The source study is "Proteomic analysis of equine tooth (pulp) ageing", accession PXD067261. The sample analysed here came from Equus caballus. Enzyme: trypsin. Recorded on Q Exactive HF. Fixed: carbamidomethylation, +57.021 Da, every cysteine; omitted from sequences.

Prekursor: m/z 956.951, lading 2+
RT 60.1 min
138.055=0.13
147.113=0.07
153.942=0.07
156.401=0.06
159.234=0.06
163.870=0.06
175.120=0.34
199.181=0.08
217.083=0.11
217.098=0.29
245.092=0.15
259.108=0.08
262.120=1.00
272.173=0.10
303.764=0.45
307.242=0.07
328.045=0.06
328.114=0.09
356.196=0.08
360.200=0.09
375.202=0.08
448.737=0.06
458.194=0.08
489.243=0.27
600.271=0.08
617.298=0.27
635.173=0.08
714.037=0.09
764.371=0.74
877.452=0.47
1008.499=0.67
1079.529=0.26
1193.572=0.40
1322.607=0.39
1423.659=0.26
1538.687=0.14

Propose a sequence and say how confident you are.
FNLDTENAMIFQENAR (99%)

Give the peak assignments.
262.120 → b2+
764.371 → y6+
1008.499 → y8+
877.452 → y7+
1193.572 → y10+
1322.607 → y11+
175.120 → y1+
617.298 → y5+
489.243 → y4+
1079.529 → y9+
1423.659 → y12+
245.092 → b2-NH3+
1538.687 → y13+
217.083 → internal-DT
360.200 → y3+
600.271 → y5-NH3+
375.202 → b3+